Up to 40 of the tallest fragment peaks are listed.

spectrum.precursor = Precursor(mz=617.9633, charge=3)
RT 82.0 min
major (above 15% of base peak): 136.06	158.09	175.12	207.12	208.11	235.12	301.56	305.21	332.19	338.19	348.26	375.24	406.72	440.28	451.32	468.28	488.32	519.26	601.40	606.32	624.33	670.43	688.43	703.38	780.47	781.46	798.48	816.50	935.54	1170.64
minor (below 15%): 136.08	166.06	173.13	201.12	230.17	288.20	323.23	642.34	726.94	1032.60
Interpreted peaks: 175.12 (y1 +R), 288.20 (y2 +I), 375.24 (y3 +S), 488.32 (y4 +L), 601.40 (y5 +L), 468.28 (b1 +[TMTpro]-Y), 158.09 (y1-NH3), 670.43 (y6-H3PO4), 798.48 (y7-H3PO4), 935.54 (y8-H3PO4), 1032.60 (y9-H3PO4), 624.33 (b3-H3PO4), 440.28 (a1), 173.13 (int. LS-CO), 201.12 (int. LS), 207.12 (int. PH-CO), 235.12 (int. PH), 136.08 (imm. Y), 305.21 (tag ion)
Call: [TMTpro]-YSS[Phospho]PHQS[Phospho]LLSIR
How sure: high, 90%
Alternatives: [TMTpro]-YS[Phospho]SPHQS[Phospho]LLSIR - very low, 10%
The doubt is over which residue is modified.
Mods: a TMTpro tag on the N-terminus, phosphorylation on S3 and phosphorylation on S7 | Elemental formula: C69[13C]7H125N19[15N]2O28P2 | Precursor mass error: +1.5 ppm | Matched intensity: 57% | Organism: Mus musculus | Residues the ladder does not order: S2-S7

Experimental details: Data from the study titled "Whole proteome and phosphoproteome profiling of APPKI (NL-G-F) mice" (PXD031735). In terms of species, the sample is from Mus musculus. Recorded for this sample: material: brain. The proteins had been digested by trypsin. These are HCD spectra acquired on Q Exactive HF.